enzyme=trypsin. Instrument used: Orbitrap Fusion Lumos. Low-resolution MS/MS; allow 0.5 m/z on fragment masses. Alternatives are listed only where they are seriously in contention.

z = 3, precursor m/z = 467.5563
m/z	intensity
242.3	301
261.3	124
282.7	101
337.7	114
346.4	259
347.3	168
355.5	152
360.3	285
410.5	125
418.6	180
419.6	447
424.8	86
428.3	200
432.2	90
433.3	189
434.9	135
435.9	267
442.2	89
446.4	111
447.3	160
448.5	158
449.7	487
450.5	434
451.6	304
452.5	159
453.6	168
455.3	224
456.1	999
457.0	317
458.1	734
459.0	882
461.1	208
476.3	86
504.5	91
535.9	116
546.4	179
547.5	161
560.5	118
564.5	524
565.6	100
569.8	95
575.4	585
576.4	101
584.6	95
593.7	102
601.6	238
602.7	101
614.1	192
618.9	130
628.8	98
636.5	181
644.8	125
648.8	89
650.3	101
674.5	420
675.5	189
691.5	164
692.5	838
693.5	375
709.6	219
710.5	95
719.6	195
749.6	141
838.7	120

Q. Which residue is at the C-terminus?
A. Residue: arginine (R).

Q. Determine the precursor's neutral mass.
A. With 1.00728 as the proton mass, (m/z − 1.00728) × 3 = 1399.647 Da.

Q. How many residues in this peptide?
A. Number of residues: 11.

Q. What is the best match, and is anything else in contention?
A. KNDTSYQNFQR
Confidence in the match: 99%

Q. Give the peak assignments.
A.
692.5 → y5
564.5 → y4
419.6 → b7 2+
693.5 → y5 iso1
709.6 → b6
428.3 → y6 2+
614.1 → b10 2+
546.4 → b5 or y4-H2O
355.5 → b6 2+
565.6 → y4 iso1
710.5 → b6 iso1
476.3 → b8 2+

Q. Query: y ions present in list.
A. y4, y5 and y6.

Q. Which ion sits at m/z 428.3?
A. The ion at m/z 428.3 is y6 2+, corresponding to the last 6 residues (YQNFQR), charge 2+.

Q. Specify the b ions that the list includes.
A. b6, b7, b8 and b10.